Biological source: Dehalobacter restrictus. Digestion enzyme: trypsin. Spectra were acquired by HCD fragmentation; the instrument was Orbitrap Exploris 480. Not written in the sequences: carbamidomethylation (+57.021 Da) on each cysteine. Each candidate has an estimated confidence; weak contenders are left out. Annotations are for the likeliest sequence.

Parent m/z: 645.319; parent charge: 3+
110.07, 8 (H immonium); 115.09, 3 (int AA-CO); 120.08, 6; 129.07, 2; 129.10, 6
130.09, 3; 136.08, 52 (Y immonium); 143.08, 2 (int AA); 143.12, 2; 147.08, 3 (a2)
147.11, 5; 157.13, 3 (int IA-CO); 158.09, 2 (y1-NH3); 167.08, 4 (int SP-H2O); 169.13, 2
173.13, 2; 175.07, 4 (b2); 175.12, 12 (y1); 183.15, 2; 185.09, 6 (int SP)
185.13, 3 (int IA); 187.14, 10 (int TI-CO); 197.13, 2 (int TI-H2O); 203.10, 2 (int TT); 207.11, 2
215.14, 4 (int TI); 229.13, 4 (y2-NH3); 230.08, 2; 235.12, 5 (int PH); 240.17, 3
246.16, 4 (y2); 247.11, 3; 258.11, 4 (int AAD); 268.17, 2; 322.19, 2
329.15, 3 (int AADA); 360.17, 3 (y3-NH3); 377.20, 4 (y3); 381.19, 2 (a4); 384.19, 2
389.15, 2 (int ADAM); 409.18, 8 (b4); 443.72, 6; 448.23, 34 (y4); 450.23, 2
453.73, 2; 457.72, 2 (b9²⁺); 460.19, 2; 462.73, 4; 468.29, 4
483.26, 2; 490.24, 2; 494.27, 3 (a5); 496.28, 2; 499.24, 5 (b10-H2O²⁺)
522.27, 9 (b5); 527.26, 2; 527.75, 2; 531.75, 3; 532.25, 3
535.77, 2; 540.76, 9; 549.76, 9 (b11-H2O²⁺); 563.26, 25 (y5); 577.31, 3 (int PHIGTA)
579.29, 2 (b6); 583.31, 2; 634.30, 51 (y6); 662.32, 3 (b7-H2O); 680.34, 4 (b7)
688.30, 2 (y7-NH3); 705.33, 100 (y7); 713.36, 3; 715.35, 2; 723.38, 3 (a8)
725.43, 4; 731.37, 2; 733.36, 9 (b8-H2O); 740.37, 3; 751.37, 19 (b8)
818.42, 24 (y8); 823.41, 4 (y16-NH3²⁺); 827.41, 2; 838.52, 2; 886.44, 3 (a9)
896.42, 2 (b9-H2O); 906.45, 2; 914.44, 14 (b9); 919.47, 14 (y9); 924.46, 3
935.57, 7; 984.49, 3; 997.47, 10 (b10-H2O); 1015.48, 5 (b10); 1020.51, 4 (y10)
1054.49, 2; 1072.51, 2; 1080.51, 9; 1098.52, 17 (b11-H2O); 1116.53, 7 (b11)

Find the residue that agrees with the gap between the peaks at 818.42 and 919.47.
Measured gap 101.05 versus residue mass 101.05: a match to threonine (T).

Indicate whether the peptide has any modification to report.
No reportable modification.

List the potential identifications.
SSPHIGTAYTTIAADAMAR
Confidence: 0.99

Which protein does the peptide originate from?
Methionine--tRNA ligase (metG, A0A857DEP2), residues 14 to 32.

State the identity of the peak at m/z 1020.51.
m/z 1020.51 is labelled y10, which refers to the last 10 residues (TTIAADAMAR), charge 1+.

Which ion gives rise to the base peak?
m/z 705.33, ion y7, the last 7 residues (AADAMAR), charge 1+.

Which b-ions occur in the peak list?
b2, b4, b5, b6, b7, b8, b9, b10 and b11.